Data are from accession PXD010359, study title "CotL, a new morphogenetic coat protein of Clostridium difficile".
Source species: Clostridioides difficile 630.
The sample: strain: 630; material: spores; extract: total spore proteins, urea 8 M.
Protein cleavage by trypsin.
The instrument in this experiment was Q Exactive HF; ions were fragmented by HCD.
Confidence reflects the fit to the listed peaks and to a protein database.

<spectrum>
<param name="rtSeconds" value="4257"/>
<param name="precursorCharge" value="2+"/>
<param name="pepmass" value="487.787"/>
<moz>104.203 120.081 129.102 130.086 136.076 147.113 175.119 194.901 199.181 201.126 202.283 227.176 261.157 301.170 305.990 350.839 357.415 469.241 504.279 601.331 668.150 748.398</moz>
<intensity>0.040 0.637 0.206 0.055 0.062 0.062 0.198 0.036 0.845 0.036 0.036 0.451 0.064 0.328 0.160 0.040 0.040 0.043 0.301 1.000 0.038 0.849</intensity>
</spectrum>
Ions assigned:
y1 +R 175.12
y4 +SIE 504.28
y5 +P 601.33
y5^2 301.17
y6 +F 748.40
b2 +LI 227.18
a2 199.18
imm(F) 120.08
Best candidate: LIFPSIER
Reliability: highly likely
Modifications: none | Theoretical neutral mass: 973.5597 Da | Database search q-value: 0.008 | Protein's organism: Clostridioides difficile | Observed mass: 973.559 Da | Residues the ladder does not order: S5-E7